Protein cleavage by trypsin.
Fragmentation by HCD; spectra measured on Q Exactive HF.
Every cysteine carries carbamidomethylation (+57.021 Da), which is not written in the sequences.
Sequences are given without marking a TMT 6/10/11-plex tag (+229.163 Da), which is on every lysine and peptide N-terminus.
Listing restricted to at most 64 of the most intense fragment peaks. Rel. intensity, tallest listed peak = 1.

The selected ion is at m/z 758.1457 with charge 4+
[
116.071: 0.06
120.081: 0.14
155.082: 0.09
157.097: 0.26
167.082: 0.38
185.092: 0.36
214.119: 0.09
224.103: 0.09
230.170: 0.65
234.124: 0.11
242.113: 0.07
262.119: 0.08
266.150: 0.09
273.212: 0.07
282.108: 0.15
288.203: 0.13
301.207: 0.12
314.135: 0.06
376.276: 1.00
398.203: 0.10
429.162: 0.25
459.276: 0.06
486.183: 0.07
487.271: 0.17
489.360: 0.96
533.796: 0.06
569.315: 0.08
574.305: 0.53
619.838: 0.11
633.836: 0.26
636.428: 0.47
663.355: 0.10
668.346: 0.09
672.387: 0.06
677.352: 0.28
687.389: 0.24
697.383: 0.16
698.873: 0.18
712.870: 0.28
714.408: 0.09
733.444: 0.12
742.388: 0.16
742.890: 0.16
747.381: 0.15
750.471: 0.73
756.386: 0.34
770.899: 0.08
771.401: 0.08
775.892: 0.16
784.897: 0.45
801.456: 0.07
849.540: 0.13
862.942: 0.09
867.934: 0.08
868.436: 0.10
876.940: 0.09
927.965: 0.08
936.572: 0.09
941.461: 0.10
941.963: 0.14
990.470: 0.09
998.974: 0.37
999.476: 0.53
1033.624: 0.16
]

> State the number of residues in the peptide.
The peptide has 26 residues.

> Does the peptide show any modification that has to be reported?
No.

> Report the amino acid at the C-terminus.
K = lysine.

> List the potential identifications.
AGEARPGPTAESASGPSEDPSVNFLK
Posterior probability: 99%

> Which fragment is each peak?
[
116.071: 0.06 [unknown]
120.081: 0.14 [imm. F]
155.082: 0.09 [internal PG]
157.097: 0.26 [internal PS-CO]
167.082: 0.38 [internal PS-H2O]
185.092: 0.36 [internal PS]
214.119: 0.09 [internal VN]
224.103: 0.09 [internal SGP-H2O]
230.170: 0.65 [intact tag]
234.124: 0.11 [internal NF-CO]
242.113: 0.07 [internal SGP]
262.119: 0.08 [internal NF]
266.150: 0.09 [unknown]
273.212: 0.07 [a1]
282.108: 0.15 [unknown]
288.203: 0.13 [unknown]
301.207: 0.12 [b1]
314.135: 0.06 [internal PSE]
376.276: 1.00 [y1]
398.203: 0.10 [internal PSVN]
429.162: 0.25 [internal PSED]
459.276: 0.06 [a3]
486.183: 0.07 [unknown]
487.271: 0.17 [b3]
489.360: 0.96 [y2]
533.796: 0.06 [b9²⁺]
569.315: 0.08 [b10²⁺]
574.305: 0.53 [unknown]
619.838: 0.11 [unknown]
633.836: 0.26 [b11²⁺]
636.428: 0.47 [y3]
663.355: 0.10 [unknown]
668.346: 0.09 [b12-H2O²⁺]
672.387: 0.06 [unknown]
677.352: 0.28 [b12²⁺]
687.389: 0.24 [unknown]
697.383: 0.16 [b5-NH3]
698.873: 0.18 [unknown]
712.870: 0.28 [b13²⁺]
714.408: 0.09 [b5]
733.444: 0.12 [y4-NH3]
742.388: 0.16 [unknown]
742.890: 0.16 [unknown]
747.381: 0.15 [b14-H2O²⁺]
750.471: 0.73 [y4]
756.386: 0.34 [b14²⁺]
770.899: 0.08 [unknown]
771.401: 0.08 [unknown]
775.892: 0.16 [b15-H2O²⁺]
784.897: 0.45 [b15²⁺]
801.456: 0.07 [unknown]
849.540: 0.13 [y5]
862.942: 0.09 [unknown]
867.934: 0.08 [b17-H2O²⁺]
868.436: 0.10 [b17-H2O²⁺ 13C]
876.940: 0.09 [b17²⁺]
927.965: 0.08 [unknown]
936.572: 0.09 [y6]
941.461: 0.10 [b18²⁺]
941.963: 0.14 [b18²⁺ 13C]
990.470: 0.09 [b19-NH3²⁺]
998.974: 0.37 [b19²⁺]
999.476: 0.53 [b19²⁺ 13C]
1033.624: 0.16 [y7]
]

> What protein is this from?
Sequestosome-1 (SQSTM1, Q13501), residues 213 to 238.

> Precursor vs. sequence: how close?
We calculate m/z 758.1450, so the error is +1.0 ppm.